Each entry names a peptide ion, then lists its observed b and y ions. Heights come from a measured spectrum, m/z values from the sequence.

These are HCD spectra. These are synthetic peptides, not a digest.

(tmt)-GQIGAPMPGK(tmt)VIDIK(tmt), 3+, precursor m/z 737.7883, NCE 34
287.192[18] [b(1)+],
376.276[41] [y(1)+],
415.250[58] [b(2)+],
489.360[100] [y(2)+],
528.334[30] [b(3)+],
585.356[54] [b(4)+],
587.402[6] [y(6)++],
604.387[29] [y(3)+],
615.913[2] [y(7)++],
656.393[85] [b(5)+],
664.439[76] [y(8)++],
698.413[37] [b(10)++],
717.471[28] [y(4)+],
729.960[4] [y(9)++],
747.947[23] [b(11)++],
753.446[10] [b(6)+],
778.486[50] [y(10)++],
804.489[12] [b(12)++],
814.005[10] [y(11)++],
816.539[20] [y(5)+],
842.515[28] [y(12)++],
862.003[77] [b(13)++],
884.486[40] [b(7)+],
899.057[13] [y(13)++],
918.544[6] [b(14)++],
963.087[3] [y(14)++],
1038.560[3] [b(9)+],
1230.819[5] [y(7)+],
1327.871[20] [y(8)+],
1458.912[2] [y(9)+],
1494.887[2] [b(11)+],
1555.965[11] [y(10)+],
1684.023[2] [y(12)+]

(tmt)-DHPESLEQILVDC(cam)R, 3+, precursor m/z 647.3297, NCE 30
175.119[14] [y(1)+],
241.632[3] [b(2)++],
335.150[58] [y(2)+],
345.197[18] [b(1)+],
354.679[31] [b(4)++],
398.195[47] [b(5)++],
450.177[20] [y(3)+],
454.737[13] [b(6)++],
482.256[55] [b(2)+],
519.259[60] [b(7)++],
549.245[33] [y(4)+],
583.288[100] [b(8)++],
639.830[26] [b(9)++],
662.329[62] [y(5)+],
696.372[4] [b(10)++],
708.351[10] [b(4)+],
775.413[36] [y(6)+],
795.383[4] [b(5)+],
903.472[21] [y(7)+],
908.468[7] [b(6)+],
1032.514[13] [y(8)+],
1037.510[14] [b(7)+],
1145.598[3] [y(9)+],
1165.569[5] [b(8)+],
1232.630[8] [y(10)+]

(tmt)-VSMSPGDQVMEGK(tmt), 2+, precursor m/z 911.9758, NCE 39
329.239[79] [b(1)+],
376.276[28] [y(1)+],
416.271[91] [b(2)+],
433.297[100] [y(2)+],
547.311[70] [b(3)+],
562.340[45] [y(3)+],
595.308[4] [y(9)++],
634.343[78] [b(4)+],
693.380[48] [y(4)+],
731.396[1] [b(5)+],
788.417[4] [b(6)+],
792.449[19] [y(5)+],
903.444[78] [b(7)+],
920.507[37] [y(6)+],
1031.503[21] [b(8)+],
1092.556[7] [y(8)+],
1130.571[13] [b(9)+],
1189.608[40] [y(9)+],
1261.612[4] [b(10)+],
1276.641[12] [y(10)+],
1390.654[6] [b(11)+],
1407.681[3] [y(11)+],
1494.713[10] [y(12)+]

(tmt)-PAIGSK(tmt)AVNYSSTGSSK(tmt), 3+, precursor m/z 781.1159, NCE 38
327.223[7] [b(1)+],
376.276[51] [y(1)+],
398.260[89] [b(2)+],
463.308[37] [y(2)+],
506.831[49] [b(6)++],
511.344[58] [b(3)+],
542.350[84] [b(7)++],
550.340[26] [y(3)+],
568.366[19] [b(4)+],
591.884[58] [b(8)++],
607.361[57] [y(4)+],
648.906[100] [b(9)++],
655.398[10] [b(5)+],
708.409[43] [y(5)+],
730.437[45] [b(10)++],
773.953[42] [b(11)++],
795.441[50] [y(6)+],
817.469[20] [b(12)++],
867.993[12] [b(13)++],
882.473[57] [y(7)+],
887.491[13] [y(13)++],
896.504[10] [b(14)++],
916.002[49] [y(14)++],
940.020[8] [b(15)++],
972.544[25] [y(15)++],
983.536[7] [b(16)++],
1008.062[8] [y(16)++],
1045.536[33] [y(8)+],
1159.579[34] [y(9)+],
1258.648[12] [y(10)+]

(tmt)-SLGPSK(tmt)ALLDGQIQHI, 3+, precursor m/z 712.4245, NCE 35
269.161[77] [y(2)+],
317.202[9] [b(1)+],
397.219[6] [y(3)+],
430.286[6] [b(2)+],
487.308[8] [b(3)+],
510.303[2] [y(4)+],
514.829[13] [b(6)++],
550.347[23] [b(7)++],
606.889[32] [b(8)++],
663.431[22] [b(9)++],
671.393[1] [b(5)+],
695.383[7] [y(6)+],
720.945[70] [b(10)++],
749.456[19] [b(11)++],
810.410[1] [y(7)+],
813.485[100] [b(12)++],
853.494[2] [y(14)++],
870.027[36] [b(13)++],
923.495[1] [y(8)+],
934.056[33] [b(14)++]

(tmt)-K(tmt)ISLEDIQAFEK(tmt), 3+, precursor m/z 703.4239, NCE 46
294.218[11] [b(1)++],
350.760[9] [b(2)++],
376.276[41] [y(1)+],
394.276[27] [b(3)++],
450.818[9] [b(4)++],
505.318[23] [y(2)+],
515.339[17] [b(5)++],
572.853[100] [b(6)++],
587.428[21] [b(1)+],
629.395[4] [b(7)++],
652.387[18] [y(3)+],
693.424[5] [b(8)++],
700.512[5] [b(2)+],
723.424[17] [y(4)+],
787.544[7] [b(3)+],
851.482[4] [y(5)+],
900.628[4] [b(4)+],
1029.671[5] [b(5)+],
1144.698[18] [b(6)+]

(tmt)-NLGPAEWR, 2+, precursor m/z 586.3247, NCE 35
175.119[37] [y(1)+],
344.213[36] [b(1)+],
361.198[100] [y(2)+],
457.297[21] [b(2)+],
490.241[1] [y(3)+],
514.319[26] [b(3)+],
611.371[2] [b(4)+],
658.331[5] [y(5)+],
682.409[16] [b(5)+],
715.352[13] [y(6)+],
811.451[39] [b(6)+],
828.436[8] [y(7)+]